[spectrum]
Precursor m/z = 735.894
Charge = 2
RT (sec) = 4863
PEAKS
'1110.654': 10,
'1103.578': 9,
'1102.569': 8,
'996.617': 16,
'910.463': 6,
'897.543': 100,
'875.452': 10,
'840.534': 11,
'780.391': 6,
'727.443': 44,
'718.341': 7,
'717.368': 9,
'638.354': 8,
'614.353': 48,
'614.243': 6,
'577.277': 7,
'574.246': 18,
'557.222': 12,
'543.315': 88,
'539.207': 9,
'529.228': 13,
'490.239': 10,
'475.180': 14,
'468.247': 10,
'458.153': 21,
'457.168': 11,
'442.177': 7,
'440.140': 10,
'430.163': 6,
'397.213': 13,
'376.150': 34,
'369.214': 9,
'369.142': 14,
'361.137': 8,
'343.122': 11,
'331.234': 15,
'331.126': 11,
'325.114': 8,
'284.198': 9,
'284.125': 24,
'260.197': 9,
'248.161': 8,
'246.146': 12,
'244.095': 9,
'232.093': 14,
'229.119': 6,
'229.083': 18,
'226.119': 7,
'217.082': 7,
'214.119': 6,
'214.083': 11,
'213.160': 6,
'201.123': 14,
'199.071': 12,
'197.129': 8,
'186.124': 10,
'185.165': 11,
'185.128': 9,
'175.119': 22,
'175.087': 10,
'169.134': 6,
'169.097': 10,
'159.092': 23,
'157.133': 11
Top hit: SGSENVGIIAPDALK [99%]
Modified residues: none | Share of listed intensity explained: 63% | Bonds covered: 9 of 14 | Source protein: Uncharacterized protein (A0A8R2DLR8) | Protein positions: 2226-2240 | Residues whose order the peaks leave open: S1-S3, G7-I8, P11-D12, L14-K15
Fragment assignments:
157.133 IA-CO internal
169.097 AP internal
185.128 IA internal
186.124 NV-CO internal
199.071 SE-H2O internal
214.083 b3-H2O
214.119 NV internal
217.082 SE internal
232.093 b3
244.095 EN internal
260.197 y2
284.125 APD internal
284.198 GII internal
331.126 SEN internal
331.234 y3
343.122 b4-H2O
361.137 b4
397.213 IAPD internal
457.168 b5-H2O
458.153 b5-NH3
475.180 b5
543.315 y5
557.222 b6-NH3
574.246 b6
614.243 b7-NH3
614.353 y6
727.443 y7
897.543 y9
910.463 b10-H2O
996.617 y10
1110.654 y11

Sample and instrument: Species of origin: Bombyx mori. Sample conditions: material: whole animal; time: egg, freshly laid (white); stage: egg. The digestion used trypsin. Instrument: Orbitrap Exploris 480, HCD.